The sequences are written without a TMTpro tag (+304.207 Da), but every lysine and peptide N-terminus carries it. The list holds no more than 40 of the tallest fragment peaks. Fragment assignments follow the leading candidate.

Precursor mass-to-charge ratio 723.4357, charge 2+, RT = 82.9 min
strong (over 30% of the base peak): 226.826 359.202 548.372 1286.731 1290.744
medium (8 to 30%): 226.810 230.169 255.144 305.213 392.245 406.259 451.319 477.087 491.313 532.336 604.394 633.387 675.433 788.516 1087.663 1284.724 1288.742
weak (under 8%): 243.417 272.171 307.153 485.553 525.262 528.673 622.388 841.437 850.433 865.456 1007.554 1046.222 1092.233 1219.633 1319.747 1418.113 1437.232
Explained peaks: 272.171 (y(2) +PR); 359.202 (y(3) +S); 392.245 (b(1) +S); 491.313 (b(2) +V); 604.394 (b(3) +I); 675.433 (b(4) +A); 788.516 (b(5) +L); 1087.663 (b(8) +LAD); 255.144 (y(2)-NH3); 305.213 (tag ion)
Peptide: SVIALLADSPR
Confidence in the match: 99%
Other candidates: -
Formula: C58[13C]7H113N15[15N]2O19
Monoisotopic mass: 1444.8574 Da
Error: -0.4 ppm
Intensity explained: 24%
Cleavages seen: 7 of 10

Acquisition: Proteolysis: trypsin. Analysis was carried out on Orbitrap Fusion Lumos.